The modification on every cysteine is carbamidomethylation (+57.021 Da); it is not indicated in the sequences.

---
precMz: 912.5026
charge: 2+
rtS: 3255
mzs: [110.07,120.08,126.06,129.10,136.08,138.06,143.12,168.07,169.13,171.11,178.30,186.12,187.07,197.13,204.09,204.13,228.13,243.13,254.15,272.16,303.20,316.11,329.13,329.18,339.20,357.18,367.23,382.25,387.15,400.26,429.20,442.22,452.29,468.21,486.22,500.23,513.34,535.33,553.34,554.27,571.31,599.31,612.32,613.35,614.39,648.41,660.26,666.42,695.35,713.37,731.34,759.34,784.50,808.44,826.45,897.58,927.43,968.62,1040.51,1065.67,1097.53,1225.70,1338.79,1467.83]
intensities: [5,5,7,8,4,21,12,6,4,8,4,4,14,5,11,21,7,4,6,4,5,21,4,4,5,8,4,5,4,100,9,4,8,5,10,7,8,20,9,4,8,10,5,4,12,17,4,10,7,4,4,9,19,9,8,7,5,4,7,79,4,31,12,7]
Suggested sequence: AVGEELCPALGITIPVGK
How sure: confident
Other candidates: nothing close
Elemental formula: C81H138N20O25S; Intensity explained: 74%; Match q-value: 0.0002; Measured neutral mass: 1822.991 Da; Order taken from the database: A1-V2, G17-K18
Ions assigned: y1-18 (129.10) | a2 (143.12) | internal-PV-28 (169.13) | b2 (171.11) | y2-18 (186.12) | internal-GE (187.07) | internal-PV (197.13) | y2 (204.13) | b3 (228.13) | internal-EL (243.13) | internal-PVG (254.15) | internal-GIT (272.16) | y3 (303.20) | internal-GEE (316.11) | internal-PALG (339.20) | b4 (357.18) | internal-IPVG (367.23) | y4-18 (382.25) | y4 (400.26) | internal-GEEL (429.20) | internal-PALGI (452.29) | b5-18 (468.21) | b5 (486.22) | y5 (513.34) | internal-PALGIT (553.34) | a6 (571.31) | b6 (599.31) | y6 (614.39) | a7 (731.34) | b7 (759.34) | y8 (784.50) | y9 (897.58) | b9 (927.43) | y10 (968.62) | b10 (1040.51) | y11 (1065.67) | b11 (1097.53) | y12 (1225.70) | y13 (1338.79) | y14 (1467.83)

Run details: enzyme=trypsin. Mass spectrometer Orbitrap Fusion Lumos, fragmentation HCD.